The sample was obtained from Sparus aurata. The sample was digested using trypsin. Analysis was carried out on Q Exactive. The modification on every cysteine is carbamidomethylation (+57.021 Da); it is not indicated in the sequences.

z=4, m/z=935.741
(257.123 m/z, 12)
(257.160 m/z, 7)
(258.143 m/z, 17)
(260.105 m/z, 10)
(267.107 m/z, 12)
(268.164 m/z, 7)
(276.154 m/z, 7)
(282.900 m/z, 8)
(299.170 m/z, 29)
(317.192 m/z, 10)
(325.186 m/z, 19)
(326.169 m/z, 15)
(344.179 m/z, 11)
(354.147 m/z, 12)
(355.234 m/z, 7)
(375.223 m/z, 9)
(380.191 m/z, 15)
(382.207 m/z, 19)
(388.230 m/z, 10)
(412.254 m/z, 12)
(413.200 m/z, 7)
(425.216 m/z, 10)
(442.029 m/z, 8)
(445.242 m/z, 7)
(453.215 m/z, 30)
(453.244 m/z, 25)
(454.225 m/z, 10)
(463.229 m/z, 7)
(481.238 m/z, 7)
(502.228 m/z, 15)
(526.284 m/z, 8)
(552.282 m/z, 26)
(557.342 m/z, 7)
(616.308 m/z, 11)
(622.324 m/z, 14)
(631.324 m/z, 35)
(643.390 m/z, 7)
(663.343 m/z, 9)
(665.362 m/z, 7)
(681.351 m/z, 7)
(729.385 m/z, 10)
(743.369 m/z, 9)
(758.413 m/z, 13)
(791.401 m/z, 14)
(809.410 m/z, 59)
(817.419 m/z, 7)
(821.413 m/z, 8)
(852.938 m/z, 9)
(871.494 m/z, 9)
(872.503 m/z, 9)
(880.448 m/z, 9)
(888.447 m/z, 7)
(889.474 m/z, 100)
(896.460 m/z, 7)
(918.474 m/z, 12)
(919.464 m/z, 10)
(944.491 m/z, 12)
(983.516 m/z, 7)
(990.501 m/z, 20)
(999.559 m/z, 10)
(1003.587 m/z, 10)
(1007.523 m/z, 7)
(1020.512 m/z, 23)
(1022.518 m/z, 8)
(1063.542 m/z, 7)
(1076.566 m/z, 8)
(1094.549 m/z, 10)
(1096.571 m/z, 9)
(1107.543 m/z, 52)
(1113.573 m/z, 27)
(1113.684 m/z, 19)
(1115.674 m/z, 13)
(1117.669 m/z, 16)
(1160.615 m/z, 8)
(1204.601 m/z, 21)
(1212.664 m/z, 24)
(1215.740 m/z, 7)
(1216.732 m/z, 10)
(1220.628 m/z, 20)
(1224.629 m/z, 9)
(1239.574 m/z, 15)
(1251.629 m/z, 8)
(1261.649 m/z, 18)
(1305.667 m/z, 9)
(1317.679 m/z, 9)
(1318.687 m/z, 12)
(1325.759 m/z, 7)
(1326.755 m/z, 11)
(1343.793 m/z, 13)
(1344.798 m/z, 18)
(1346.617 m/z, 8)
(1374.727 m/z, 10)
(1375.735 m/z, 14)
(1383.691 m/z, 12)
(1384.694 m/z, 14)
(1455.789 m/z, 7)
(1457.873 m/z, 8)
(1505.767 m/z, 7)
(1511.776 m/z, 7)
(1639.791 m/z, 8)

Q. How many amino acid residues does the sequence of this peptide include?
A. It has 33 residues.

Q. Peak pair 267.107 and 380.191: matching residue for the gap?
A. The separation is 113.084, consistent with leucine or isoleucine (L/I) at residue mass 113.084.

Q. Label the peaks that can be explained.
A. y7 at 889.474; y7(2+) at 445.242; y8 +M at 1020.512; y9 +S at 1107.543; y10 +L at 1220.628; y11 +Y at 1383.691; y13 +QQ at 1639.791; y15(2+) +PV at 918.474; b2 +EH at 267.107; b3 +L at 380.191; b4 +T at 481.238; b6 +SL at 681.351; b7 +Q at 809.410; b10 +PGL at 1076.566; b12 +NA at 1261.649; b12(2+) at 631.324; b13 +I at 1374.727; b14 +M at 1505.767; b15(2+) +Q at 817.419; b16(2+) +A at 852.938; b17(2+) +S at 896.460; y2-H2O at 257.160; y2-NH3 at 258.143; b4-H2O at 463.229; b6-H2O at 663.343; b7-H2O at 791.401; b8-H2O at 888.447; b12-H2O(2+) at 622.324; b23-H2O(2+) at 1251.629; a4 at 453.244; PGL internal at 268.164; LNA internal at 299.170; PVQ internal at 325.186; PGLN internal at 382.207; LNAI internal at 412.254; PFEQ internal at 502.228; PVQQY internal at 616.308; PVQQYL internal at 729.385; PFEQIQ internal at 743.369; b13 13C at 1375.735; y11 13C at 1384.694

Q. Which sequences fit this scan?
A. EHLTSLQPGLNAIMQASLPVQQYLSMPFEQIQK (probable, 90%)

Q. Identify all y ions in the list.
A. y7, y8, y9, y10, y11, y13 and y15.

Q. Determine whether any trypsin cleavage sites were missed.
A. The peptide contains none.